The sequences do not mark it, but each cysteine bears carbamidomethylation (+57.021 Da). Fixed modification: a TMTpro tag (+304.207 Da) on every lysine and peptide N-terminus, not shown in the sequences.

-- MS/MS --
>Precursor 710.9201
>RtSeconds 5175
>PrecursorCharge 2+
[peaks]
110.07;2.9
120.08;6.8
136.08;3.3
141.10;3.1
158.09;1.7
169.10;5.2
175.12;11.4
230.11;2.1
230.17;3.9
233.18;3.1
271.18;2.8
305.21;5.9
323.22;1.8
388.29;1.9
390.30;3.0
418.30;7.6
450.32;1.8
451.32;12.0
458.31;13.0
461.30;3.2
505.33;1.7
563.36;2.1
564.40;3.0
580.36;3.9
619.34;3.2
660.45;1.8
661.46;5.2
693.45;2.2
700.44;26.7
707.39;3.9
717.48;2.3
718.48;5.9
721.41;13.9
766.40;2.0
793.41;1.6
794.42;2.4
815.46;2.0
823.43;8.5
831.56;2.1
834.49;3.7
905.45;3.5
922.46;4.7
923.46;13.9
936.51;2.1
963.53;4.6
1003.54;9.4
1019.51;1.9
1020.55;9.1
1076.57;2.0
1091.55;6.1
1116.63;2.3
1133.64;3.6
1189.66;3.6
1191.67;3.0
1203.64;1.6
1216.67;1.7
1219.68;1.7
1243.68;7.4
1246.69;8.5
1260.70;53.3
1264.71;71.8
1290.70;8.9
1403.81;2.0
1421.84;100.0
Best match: LSTDLEGLLR
Confidence: 99%
Modified residues: only the fixed ones
Chemical formula: C56[13C]7H110N14[15N]2O20
Error: -0.1 ppm
Intensity explained: 23%
Bonds covered: 9 of 9
Annotated peaks: [(175.12, "y1"), (458.31, "y4"), (700.44, "y6"), (815.46, "y7"), (1003.54, "y9"), (418.30, "b1"), (505.33, "b2"), (721.41, "b4"), (834.49, "b5"), (963.53, "b6"), (1020.55, "b7"), (1133.64, "b8"), (158.09, "y1-NH3"), (271.18, "y2-NH3"), (390.30, "a1"), (305.21, "intact tag")]
Probably mixed in: QGEFGLASICNGGGGASAVLIEK (4+, m/z 711.64): y1 451.32, y2 580.36, b3 619.34, y3 693.45, b4 766.40, b5 823.43, b6 936.51

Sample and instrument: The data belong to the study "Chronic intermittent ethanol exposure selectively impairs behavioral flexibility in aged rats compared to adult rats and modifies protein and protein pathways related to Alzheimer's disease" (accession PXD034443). Origin (species): Rattus norvegicus. Recorded for this sample: material: hippocampus; time: aged (70 weeks old at start); tmt mix: ethanol gavage and water gavage rats; fraction: 17. The digest was prepared with trypsin. Analysis was carried out on Q Exactive HF.